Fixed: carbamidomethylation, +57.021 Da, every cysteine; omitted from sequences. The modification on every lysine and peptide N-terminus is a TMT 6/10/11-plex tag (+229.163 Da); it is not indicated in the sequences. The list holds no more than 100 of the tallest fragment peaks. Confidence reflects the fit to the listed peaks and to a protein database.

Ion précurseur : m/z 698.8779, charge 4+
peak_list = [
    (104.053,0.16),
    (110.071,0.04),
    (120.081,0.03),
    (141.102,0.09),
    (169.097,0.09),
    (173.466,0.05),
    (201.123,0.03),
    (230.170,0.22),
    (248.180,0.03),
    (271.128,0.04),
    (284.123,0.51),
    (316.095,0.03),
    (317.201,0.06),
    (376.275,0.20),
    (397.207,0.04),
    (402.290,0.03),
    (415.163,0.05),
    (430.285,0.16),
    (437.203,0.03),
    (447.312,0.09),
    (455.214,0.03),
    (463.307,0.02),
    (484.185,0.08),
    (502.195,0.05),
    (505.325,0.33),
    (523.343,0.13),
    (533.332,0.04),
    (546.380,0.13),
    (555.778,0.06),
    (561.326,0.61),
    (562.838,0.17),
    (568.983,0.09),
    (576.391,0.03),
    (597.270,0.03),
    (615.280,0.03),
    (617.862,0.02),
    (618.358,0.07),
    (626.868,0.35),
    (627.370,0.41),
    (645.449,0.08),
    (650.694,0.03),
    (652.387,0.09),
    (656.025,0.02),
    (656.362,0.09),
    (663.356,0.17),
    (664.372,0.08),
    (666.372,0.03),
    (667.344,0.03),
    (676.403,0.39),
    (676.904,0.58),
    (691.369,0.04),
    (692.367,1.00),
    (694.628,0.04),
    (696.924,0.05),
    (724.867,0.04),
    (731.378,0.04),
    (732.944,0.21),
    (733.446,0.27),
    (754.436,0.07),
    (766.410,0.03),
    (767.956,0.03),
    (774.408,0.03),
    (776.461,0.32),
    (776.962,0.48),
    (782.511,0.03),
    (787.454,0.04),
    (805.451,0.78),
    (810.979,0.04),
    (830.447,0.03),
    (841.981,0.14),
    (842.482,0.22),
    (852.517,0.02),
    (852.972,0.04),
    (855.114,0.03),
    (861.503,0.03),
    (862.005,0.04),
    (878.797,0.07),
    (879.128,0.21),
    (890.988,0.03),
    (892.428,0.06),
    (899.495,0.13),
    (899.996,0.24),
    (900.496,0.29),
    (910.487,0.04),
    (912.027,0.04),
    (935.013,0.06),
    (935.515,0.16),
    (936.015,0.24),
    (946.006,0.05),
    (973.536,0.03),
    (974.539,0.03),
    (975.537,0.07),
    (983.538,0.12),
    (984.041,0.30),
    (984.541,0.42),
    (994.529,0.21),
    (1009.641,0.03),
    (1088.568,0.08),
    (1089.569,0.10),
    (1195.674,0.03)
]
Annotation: -
Rank 1: no peptide assigned
Precursor neutral mass: 2791.482 Da

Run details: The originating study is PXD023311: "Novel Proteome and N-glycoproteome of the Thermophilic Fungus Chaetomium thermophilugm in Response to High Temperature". The sample is from Thermochaetoides thermophila. Sample conditions: strain: CGMCC 3.17990; material: mycelium; medium: CCM medium; time: 3 days growth; temperature: 30, 50 and 55 °C mixed in one TMT set; fraction: 13. Protease used: trypsin. Note that the data were acquired on Q Exactive Plus with HCD fragmentation.